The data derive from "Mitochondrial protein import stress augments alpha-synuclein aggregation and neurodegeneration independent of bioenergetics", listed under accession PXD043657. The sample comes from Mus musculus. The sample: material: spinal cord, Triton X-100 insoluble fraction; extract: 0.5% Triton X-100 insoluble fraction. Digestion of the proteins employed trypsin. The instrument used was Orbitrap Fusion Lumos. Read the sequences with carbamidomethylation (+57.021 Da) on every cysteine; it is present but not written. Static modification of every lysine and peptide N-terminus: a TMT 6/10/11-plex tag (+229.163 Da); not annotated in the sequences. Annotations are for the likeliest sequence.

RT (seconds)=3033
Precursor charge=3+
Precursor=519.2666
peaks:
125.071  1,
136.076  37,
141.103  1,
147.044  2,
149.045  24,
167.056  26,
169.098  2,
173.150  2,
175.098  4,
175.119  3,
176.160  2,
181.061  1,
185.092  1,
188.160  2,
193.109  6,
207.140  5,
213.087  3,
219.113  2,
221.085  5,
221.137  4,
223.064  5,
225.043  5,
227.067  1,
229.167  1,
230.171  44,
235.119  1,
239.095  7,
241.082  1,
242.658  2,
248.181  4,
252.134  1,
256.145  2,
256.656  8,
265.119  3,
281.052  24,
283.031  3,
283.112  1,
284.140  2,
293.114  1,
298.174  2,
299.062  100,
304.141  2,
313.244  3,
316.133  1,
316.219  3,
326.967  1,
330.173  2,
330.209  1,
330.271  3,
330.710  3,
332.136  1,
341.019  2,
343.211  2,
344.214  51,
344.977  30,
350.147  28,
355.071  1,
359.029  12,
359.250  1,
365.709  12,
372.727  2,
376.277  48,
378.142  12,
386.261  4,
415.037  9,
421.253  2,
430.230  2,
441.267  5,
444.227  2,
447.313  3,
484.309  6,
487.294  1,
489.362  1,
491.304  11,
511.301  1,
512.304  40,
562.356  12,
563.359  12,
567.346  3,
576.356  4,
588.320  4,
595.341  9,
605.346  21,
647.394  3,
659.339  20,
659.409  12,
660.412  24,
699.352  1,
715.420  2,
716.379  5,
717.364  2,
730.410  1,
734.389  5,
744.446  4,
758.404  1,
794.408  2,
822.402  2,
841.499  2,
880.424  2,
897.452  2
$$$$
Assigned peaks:
* 376.28 = y1
* 491.30 = y2
* 605.35 = y3
* 734.39 = y4
* 897.45 = y5
* 344.21 = b1
* 441.27 = b2
* 512.30 = b3
* 659.34 = b4
* 822.40 = b5
* 359.25 = y1-NH3
* 588.32 = y3-NH3
* 716.38 = y4-H2O
* 717.36 = y4-NH3
* 880.42 = y5-NH3
* 595.34 = b4-CH4SO
* 758.40 = b5-CH4SO
* 316.22 = a1
* 484.31 = a3
* 794.41 = a5
* 316.13 = internal-PAM[+15.9949]
* 136.08 = imm(Y)
* 230.17 = tag ion
Best match: NPAM[+15.9949]YENDK
Posterior probability: 0.99
Alternative assignments: none found
Formula: C61[13C]8H108N14[15N]2O22S
Precursor error: +1.7 ppm
From protein: Cytochrome b-c1 complex subunit 8 (Uqcrq, Q9CQ69)
Taxon: Mus musculus
Observed mass: 1554.778 Da